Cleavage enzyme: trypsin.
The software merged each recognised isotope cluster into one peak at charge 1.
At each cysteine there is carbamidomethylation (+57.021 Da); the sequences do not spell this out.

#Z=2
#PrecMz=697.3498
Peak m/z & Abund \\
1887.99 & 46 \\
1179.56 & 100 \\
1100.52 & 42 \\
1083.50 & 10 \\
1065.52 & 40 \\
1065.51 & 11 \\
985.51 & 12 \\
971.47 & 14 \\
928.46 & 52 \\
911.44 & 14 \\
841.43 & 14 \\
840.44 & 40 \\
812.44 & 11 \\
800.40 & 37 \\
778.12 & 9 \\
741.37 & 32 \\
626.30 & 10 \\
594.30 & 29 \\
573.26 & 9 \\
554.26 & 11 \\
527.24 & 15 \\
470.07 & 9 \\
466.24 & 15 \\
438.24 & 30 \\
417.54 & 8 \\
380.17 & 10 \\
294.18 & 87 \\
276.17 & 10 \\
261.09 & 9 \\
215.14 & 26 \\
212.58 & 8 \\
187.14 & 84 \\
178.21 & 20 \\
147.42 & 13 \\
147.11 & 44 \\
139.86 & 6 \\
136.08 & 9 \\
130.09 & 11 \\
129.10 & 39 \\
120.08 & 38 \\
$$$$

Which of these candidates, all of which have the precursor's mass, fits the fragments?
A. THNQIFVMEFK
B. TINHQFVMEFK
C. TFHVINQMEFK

B, which is TINHQFVMEFK. Counting the matched b and y ions gives 9 for A, 14 for B and 6 for C.

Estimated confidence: confident
Identified fragments:
| m/z | ion |
|---|---|
| 1179.56 | y(9) |
| 294.18 | y(2) |
| 187.14 | a(2) |
| 928.46 | y(7) |
| 147.11 | y(1) |
| 1100.52 | b(9) |
| 1065.52 | y(8) |
| 840.44 | b(7) |
| 129.10 | y(1)-H2O |
| 120.08 | F immonium |
| 800.40 | y(6) |
| 741.37 | b(6) |
| 438.24 | a(4) |
| 594.30 | b(5) |
| 215.14 | b(2) |
| 466.24 | b(4) |
| 911.44 | y(7)-NH3 |
| 971.47 | b(8) |
| 130.09 | y(1)-NH3 |
| 554.26 | y(4) |
| 380.17 | int(NHQ) |
| 276.17 | y(2)-H2O |
| 1083.50 | b(9)-NH3 |
| 261.09 | int(ME) |